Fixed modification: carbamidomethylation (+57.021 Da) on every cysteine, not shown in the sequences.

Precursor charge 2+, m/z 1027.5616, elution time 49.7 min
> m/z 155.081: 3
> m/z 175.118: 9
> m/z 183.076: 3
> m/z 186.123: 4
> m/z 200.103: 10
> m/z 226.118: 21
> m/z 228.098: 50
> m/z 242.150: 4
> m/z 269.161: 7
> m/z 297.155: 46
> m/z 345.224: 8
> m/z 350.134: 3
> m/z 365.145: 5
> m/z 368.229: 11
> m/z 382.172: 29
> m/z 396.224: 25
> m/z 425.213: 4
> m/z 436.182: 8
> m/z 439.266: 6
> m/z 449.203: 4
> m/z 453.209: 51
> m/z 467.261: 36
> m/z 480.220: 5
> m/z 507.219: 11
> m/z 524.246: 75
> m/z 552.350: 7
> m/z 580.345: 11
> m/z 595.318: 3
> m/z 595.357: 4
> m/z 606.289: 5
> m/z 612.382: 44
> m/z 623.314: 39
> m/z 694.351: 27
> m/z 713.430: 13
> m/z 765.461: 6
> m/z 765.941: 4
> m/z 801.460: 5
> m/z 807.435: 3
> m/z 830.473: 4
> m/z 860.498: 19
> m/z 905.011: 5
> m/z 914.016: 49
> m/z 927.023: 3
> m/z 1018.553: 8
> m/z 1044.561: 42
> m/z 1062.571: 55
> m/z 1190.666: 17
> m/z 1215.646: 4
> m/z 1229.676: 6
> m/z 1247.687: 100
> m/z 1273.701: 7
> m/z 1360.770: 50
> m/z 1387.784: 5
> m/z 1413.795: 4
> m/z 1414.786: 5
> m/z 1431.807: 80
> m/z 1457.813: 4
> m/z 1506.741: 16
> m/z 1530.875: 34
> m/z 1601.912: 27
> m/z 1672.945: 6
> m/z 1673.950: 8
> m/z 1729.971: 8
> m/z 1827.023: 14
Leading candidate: SNPGAAVAIGK(ac)WFTPGLGLR (confidence 0.40)
Annotation:
> m/z 155.081: 3 [n/a]
> m/z 175.118: 9 [y1]
> m/z 183.076: 3 [n/a]
> m/z 186.123: 4 [n/a]
> m/z 200.103: 10 [n/a]
> m/z 226.118: 21 [n/a]
> m/z 228.098: 50 [n/a]
> m/z 242.150: 4 [n/a]
> m/z 269.161: 7 [n/a]
> m/z 297.155: 46 [n/a]
> m/z 345.224: 8 [y3]
> m/z 350.134: 3 [n/a]
> m/z 365.145: 5 [n/a]
> m/z 368.229: 11 [n/a]
> m/z 382.172: 29 [n/a]
> m/z 396.224: 25 [n/a]
> m/z 425.213: 4 [n/a]
> m/z 436.182: 8 [n/a]
> m/z 439.266: 6 [n/a]
> m/z 449.203: 4 [n/a]
> m/z 453.209: 51 [n/a]
> m/z 467.261: 36 [n/a]
> m/z 480.220: 5 [b6-H2O]
> m/z 507.219: 11 [n/a]
> m/z 524.246: 75 [n/a]
> m/z 552.350: 7 [n/a]
> m/z 580.345: 11 [n/a]
> m/z 595.318: 3 [n/a]
> m/z 595.357: 4 [y6-NH3]
> m/z 606.289: 5 [n/a]
> m/z 612.382: 44 [y6]
> m/z 623.314: 39 [n/a]
> m/z 694.351: 27 [n/a]
> m/z 713.430: 13 [y7]
> m/z 765.461: 6 [n/a]
> m/z 765.941: 4 [n/a]
> m/z 801.460: 5 [n/a]
> m/z 807.435: 3 [n/a]
> m/z 830.473: 4 [n/a]
> m/z 860.498: 19 [y8]
> m/z 905.011: 5 [n/a]
> m/z 914.016: 49 [n/a]
> m/z 927.023: 3 [y18 2+]
> m/z 1018.553: 8 [prec-H2O 2+]
> m/z 1044.561: 42 [n/a]
> m/z 1062.571: 55 [n/a]
> m/z 1190.666: 17 [n/a]
> m/z 1215.646: 4 [n/a]
> m/z 1229.676: 6 [n/a]
> m/z 1247.687: 100 [n/a]
> m/z 1273.701: 7 [y11]
> m/z 1360.770: 50 [n/a]
> m/z 1387.784: 5 [n/a]
> m/z 1413.795: 4 [n/a]
> m/z 1414.786: 5 [n/a]
> m/z 1431.807: 80 [n/a]
> m/z 1457.813: 4 [y13]
> m/z 1506.741: 16 [n/a]
> m/z 1530.875: 34 [n/a]
> m/z 1601.912: 27 [n/a]
> m/z 1672.945: 6 [n/a]
> m/z 1673.950: 8 [n/a]
> m/z 1729.971: 8 [n/a]
> m/z 1827.023: 14 [n/a]

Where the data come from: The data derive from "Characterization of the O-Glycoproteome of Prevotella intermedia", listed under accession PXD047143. Sample source (organism): Prevotella intermedia ATCC 25611 = DSM 20706. Recorded for this sample: strain: ATCC 25611. The peptides come from proteins digested with trypsin. The spectra were recorded on Orbitrap Fusion Lumos.